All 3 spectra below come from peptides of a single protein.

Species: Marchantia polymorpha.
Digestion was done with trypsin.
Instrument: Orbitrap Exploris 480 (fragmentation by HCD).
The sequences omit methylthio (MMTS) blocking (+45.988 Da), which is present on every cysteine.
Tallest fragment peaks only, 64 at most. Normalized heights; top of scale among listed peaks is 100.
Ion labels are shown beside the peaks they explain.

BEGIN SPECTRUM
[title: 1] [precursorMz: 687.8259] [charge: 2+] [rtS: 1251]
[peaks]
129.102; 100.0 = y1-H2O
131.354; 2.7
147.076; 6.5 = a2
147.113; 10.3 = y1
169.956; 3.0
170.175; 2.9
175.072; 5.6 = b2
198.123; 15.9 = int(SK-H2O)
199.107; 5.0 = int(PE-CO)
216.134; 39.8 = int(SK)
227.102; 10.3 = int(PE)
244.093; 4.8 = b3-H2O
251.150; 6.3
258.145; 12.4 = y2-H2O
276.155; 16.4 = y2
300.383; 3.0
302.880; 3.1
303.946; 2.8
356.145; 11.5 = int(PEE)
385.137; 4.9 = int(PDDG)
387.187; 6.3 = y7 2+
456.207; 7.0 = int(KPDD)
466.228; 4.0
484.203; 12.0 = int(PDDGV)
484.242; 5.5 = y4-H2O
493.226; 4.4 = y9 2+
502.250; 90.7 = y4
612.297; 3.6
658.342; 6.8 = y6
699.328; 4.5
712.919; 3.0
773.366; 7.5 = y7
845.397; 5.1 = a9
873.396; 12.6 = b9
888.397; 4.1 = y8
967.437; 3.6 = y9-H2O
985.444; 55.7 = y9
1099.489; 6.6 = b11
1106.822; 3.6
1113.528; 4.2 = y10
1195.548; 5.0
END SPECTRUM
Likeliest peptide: SSSKPDDGVPEEK
Reliability: 0.90
Other contenders: none

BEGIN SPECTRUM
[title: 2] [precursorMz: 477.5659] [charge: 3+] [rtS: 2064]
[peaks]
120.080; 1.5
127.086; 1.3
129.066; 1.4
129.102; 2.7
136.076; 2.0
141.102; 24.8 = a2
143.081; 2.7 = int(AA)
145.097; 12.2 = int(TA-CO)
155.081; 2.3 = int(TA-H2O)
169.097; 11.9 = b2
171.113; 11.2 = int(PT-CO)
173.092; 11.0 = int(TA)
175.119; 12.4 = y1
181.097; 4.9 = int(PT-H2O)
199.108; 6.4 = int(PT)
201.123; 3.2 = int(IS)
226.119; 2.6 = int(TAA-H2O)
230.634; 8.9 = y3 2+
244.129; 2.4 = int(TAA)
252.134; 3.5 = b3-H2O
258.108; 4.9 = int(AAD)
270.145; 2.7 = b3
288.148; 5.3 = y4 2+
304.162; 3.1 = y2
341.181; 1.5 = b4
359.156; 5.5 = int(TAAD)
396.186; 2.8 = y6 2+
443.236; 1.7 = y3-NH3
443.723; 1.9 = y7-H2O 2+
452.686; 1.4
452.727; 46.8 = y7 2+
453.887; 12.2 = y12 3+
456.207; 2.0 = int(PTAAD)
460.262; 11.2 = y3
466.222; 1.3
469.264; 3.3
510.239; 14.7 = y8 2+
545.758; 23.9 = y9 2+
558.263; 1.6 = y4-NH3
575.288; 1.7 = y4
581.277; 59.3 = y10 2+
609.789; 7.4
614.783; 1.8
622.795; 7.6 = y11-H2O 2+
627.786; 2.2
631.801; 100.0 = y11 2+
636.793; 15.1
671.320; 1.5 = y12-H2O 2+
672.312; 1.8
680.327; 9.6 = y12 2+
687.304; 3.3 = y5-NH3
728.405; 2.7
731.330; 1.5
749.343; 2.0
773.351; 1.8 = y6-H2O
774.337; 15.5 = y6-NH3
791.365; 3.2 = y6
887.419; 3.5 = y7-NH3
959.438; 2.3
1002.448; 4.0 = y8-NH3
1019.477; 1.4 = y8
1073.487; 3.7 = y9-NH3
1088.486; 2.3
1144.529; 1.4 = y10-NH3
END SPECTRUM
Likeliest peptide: APTAADISEDRER
Reliability: 0.99
Other contenders: none

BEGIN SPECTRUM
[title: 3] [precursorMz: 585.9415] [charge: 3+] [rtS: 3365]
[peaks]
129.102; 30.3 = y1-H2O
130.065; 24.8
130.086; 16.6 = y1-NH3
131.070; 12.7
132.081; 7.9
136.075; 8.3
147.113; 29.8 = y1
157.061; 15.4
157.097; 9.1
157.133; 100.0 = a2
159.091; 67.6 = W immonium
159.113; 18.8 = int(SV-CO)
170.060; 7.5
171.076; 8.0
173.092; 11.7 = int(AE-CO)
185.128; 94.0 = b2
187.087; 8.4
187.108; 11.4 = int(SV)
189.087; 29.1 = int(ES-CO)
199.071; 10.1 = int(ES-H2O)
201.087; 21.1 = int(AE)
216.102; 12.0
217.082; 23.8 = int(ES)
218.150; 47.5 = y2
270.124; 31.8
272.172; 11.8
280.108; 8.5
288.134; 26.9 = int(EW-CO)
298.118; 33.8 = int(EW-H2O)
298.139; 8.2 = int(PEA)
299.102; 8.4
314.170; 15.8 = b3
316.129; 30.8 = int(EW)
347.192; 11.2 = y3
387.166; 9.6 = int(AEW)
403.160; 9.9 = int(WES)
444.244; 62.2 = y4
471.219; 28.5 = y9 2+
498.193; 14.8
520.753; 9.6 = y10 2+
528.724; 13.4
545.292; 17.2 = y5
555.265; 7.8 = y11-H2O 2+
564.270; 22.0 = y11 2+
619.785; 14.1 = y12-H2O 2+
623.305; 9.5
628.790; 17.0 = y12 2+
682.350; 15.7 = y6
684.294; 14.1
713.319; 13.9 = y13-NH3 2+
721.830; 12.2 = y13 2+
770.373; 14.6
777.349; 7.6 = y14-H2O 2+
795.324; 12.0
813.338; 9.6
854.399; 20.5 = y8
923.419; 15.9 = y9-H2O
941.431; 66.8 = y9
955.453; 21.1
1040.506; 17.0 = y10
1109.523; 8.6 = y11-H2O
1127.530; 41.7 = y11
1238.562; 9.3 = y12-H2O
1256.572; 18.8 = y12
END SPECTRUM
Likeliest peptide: LAEWESVSGDHTPEAK
Reliability: 0.99
Other contenders: none

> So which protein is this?
Uncharacterized protein (AXG93_4129s1180, A0A176VES5).

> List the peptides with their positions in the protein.
LAEWESVSGDHTPEAK (116-131), SSSKPDDGVPEEK (263-275), APTAADISEDRER (292-304).

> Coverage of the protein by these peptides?
7% of the protein: 42 of 588 residues.